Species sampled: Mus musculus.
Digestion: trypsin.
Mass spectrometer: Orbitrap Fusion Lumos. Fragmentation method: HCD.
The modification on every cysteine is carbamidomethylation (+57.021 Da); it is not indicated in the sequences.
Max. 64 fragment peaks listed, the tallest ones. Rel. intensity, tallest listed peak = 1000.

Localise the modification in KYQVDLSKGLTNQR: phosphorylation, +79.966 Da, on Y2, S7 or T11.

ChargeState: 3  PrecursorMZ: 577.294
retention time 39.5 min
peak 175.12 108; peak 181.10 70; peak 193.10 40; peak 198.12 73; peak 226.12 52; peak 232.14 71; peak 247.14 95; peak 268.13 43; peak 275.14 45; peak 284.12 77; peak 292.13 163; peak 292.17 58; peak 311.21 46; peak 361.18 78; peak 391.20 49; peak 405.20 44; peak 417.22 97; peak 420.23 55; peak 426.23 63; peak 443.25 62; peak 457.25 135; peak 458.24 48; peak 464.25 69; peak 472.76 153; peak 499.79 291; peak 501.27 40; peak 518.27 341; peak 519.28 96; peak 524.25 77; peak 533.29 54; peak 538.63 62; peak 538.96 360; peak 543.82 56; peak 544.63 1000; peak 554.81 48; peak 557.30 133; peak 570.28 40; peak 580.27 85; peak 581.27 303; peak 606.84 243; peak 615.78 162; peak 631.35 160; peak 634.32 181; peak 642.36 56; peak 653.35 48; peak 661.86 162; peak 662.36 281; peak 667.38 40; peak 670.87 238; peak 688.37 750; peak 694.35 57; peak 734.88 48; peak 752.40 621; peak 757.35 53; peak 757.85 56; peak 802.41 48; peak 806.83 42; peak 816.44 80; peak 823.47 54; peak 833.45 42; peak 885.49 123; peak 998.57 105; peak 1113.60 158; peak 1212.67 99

S7, not T11, is consistent with y4 at 518.27, y5 at 631.35 and y6 at 688.37. The fragment evidence, b2 at 292.17, b3 at 420.23 and b5 at 634.32, agrees with S7 but not with Y2. Modified at S7: KYQVDLS[+79.9663]KGLTNQR.

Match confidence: almost certain
Fragment annotation: 175.12 (y1), 275.14 (b2-NH3), 292.13 (internal YQ), 292.17 (b2), 391.20 (internal YQV), 417.22 (y3), 420.23 (b3), 443.25 (y8-H3PO4 2+), 472.76 (b8-H3PO4 2+), 499.79 (y9-H3PO4 2+), 518.27 (y4), 544.63 (prec-H3PO4 3+), 557.30 (y10-H3PO4 2+), 606.84 (y11-H3PO4 2+), 631.35 (y5), 634.32 (b5), 670.87 (y12-H3PO4 2+), 688.37 (y6), 752.40 (y13-H3PO4 2+), 885.49 (y8-H3PO4), 998.57 (y9-H3PO4), 1113.60 (y10-H3PO4), 1212.67 (y11-H3PO4)